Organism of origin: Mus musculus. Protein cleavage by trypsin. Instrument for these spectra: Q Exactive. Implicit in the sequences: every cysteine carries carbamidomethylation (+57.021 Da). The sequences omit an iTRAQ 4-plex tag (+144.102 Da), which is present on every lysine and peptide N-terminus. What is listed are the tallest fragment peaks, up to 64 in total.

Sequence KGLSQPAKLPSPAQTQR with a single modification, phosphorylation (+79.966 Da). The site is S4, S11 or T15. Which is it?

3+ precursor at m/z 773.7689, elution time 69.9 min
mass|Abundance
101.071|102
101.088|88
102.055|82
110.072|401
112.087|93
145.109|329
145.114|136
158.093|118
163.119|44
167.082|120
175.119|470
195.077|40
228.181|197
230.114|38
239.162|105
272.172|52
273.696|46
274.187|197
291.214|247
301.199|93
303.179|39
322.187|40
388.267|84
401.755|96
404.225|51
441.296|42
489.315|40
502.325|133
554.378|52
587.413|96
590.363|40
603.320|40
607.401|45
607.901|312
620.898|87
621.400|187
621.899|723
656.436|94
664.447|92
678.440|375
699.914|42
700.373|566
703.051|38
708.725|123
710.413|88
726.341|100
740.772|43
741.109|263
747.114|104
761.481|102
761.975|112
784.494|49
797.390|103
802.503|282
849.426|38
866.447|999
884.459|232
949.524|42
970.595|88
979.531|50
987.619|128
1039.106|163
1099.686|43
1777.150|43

Fits S11, not T15: y3 at 404.225, y5 at 603.320 and y6 at 700.373. Ion evidence (b8++ at 621.899, b9++ at 678.440 and b5 at 802.503) fits S11, not S4. The modification is on S11: KGLSQPAKLPS(ph)PAQTQR.

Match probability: 99%
Assigned peaks: {"101.071": "Imm-Q", "112.087": "Imm-R-NH3", "145.109": "intact tag", "158.093": "y1-NH3", "175.119": "y1", "230.114": "int QT", "303.179": "y2", "401.755": "b5++", "404.225": "y3", "441.296": "int PAK", "554.378": "int PAKL", "587.413": "b3", "603.320": "y5", "621.899": "b8++", "656.436": "b4-H2O", "678.440": "b9++", "700.373": "y6", "710.413": "y12-H3PO4++", "741.109": "precursor-H3PO4+++", "761.481": "b11-H3PO4++", "761.975": "b11-H3PO4++ iso1", "784.494": "b5-H2O", "802.503": "b5", "866.447": "y8-H3PO4", "970.595": "b7", "979.531": "y9-H3PO4"}